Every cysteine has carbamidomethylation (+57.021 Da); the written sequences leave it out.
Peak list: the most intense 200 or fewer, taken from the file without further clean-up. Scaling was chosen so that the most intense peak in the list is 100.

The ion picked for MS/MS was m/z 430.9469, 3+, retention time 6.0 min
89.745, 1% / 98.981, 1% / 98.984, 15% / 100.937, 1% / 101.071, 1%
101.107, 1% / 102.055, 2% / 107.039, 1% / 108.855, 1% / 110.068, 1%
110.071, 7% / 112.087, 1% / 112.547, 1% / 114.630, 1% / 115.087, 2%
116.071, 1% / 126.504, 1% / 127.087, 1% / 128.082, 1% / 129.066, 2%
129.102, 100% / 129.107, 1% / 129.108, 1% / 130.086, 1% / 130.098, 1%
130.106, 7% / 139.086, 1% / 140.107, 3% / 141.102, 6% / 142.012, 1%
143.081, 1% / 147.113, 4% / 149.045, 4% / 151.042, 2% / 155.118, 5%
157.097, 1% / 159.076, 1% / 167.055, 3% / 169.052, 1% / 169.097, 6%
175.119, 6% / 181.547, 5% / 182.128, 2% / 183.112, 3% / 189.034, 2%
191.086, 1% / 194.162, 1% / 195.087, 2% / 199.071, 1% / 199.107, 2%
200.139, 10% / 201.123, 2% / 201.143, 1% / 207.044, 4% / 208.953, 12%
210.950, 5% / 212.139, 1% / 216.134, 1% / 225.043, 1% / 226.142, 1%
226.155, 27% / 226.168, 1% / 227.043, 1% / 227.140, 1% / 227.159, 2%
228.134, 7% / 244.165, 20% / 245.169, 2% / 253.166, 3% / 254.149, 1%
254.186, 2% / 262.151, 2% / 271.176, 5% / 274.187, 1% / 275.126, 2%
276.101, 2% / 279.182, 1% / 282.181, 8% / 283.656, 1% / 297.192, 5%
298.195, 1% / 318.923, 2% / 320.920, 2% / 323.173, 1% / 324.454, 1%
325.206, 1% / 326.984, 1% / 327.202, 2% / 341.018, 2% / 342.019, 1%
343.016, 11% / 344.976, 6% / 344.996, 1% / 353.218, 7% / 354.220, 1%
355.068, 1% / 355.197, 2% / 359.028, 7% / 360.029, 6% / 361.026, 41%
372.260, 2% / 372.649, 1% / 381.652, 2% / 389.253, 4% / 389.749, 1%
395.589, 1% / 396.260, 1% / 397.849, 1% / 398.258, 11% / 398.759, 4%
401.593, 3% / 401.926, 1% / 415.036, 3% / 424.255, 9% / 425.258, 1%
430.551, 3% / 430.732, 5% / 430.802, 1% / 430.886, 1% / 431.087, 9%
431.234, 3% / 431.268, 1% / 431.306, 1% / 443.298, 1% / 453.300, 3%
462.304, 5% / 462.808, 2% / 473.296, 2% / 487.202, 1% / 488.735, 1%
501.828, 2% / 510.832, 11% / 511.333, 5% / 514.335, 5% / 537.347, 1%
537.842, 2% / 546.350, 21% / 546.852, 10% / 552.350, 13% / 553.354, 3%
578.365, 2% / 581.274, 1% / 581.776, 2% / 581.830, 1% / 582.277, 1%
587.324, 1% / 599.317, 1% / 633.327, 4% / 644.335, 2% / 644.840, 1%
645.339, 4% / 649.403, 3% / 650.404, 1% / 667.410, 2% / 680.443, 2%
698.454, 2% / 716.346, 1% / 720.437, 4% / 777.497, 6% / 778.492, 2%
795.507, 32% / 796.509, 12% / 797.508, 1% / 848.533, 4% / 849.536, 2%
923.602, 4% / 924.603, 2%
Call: AKAPKPK(prop)AAKPK (good)
Elemental formula: C60H107N17O14
Calculated monoisotopic mass: 1289.8183 Da
Error: +0.4 ppm
Bond coverage: 10 of 11
From protein: Histone H1.3 (H1-3, P16402)
Residues: 193-204
Neutral mass: 1289.819 Da
Ion assignments: immonium K = 101.107; b3-H2O++ = 127.087; y1-H2O = 129.102; y1-NH3 = 130.086; y1 = 147.113; b2-H2O = 182.128; b2-NH3 = 183.112; b2 = 200.139; b2 isotope = 201.143; y2-H2O = 226.155; y2-NH3 = 227.140; y2 = 244.165; y2 isotope = 245.169; b3-H2O = 253.166; b3-NH3 = 254.149; b3 = 271.176; b6++ = 297.192; int(K(prop)AA) = 327.202; int(PK(prop)A) = 353.218; int(PK(prop)A) isotope = 354.220; y3 = 372.260; b7++ = 389.253; y7-NH3++ = 389.749; y7++ = 398.258; y7++ isotope = 398.759; int(PK(prop)AA) = 424.255; int(PK(prop)AA) isotope = 425.258; y4 = 443.298; y8++ = 462.304; y8++ isotope = 462.808; y9++ = 510.832; y9++ isotope = 511.333; y5 = 514.335; y10-NH3++ = 537.842; y10++ = 546.350; y10++ isotope = 546.852; int(PK(prop)AAK) = 552.350; int(PK(prop)AAK) isotope = 553.354; int(PKPK(prop)A) = 578.365; int(PKPK(prop)AA) = 649.403; int(PKPK(prop)AA) isotope = 650.404; y6 = 698.454; b7 = 777.497; y7 = 795.507; y7 isotope = 796.509; y7 2nd isotope = 797.508; b8 = 848.533; b8 isotope = 849.536; y8 = 923.602; y8 isotope = 924.603

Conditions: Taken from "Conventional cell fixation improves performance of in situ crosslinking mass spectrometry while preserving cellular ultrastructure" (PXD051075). Organisms in this study: Escherichia coli and Homo sapiens. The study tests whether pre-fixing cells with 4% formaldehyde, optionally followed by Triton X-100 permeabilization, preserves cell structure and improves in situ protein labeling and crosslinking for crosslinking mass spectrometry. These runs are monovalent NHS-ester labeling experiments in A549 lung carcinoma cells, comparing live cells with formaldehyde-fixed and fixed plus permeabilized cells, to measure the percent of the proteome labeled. Experimental condition: strain: A549; material: cells; treatment: no fixation; dose: 1 mM labeling reagent; time: 30 min labeling; medium: Ham's F-12K with 10% FBS. The proteins had been digested by trypsin. Instrument and fragmentation method: Orbitrap Eclipse, HCD.